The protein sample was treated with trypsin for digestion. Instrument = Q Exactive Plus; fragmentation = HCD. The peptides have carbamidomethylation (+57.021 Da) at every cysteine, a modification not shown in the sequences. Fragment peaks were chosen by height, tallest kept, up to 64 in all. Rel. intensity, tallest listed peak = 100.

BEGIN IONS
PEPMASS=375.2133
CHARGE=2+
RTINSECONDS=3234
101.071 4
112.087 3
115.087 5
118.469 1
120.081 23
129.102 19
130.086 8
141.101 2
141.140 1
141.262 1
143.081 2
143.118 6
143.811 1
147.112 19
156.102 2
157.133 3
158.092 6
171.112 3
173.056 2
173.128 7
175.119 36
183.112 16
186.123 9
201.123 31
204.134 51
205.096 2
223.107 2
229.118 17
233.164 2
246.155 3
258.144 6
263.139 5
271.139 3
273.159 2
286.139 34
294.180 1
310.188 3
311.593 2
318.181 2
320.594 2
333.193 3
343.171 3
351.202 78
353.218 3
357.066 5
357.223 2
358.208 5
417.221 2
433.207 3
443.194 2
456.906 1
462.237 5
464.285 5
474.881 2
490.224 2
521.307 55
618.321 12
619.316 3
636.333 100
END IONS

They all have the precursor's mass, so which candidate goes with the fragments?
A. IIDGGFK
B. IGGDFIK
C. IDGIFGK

Answer: C

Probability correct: 99%
What each peak is: 120.081 (immonium F), 129.102 (y1-H2O), 130.086 (y1-NH3), 143.118 (internal GI-CO), 147.112 (y1), 171.112 (internal GI), 173.056 (internal DG), 186.123 (y2-H2O), 201.123 (a2), 204.134 (y2), 205.096 (internal FG), 229.118 (b2), 258.144 (a3), 286.139 (b3), 318.181 (internal GIF), 333.193 (y3-H2O), 351.202 (y3), 433.207 (internal DGIF), 464.285 (y4), 521.307 (y5), 618.321 (y6-H2O), 636.333 (y6)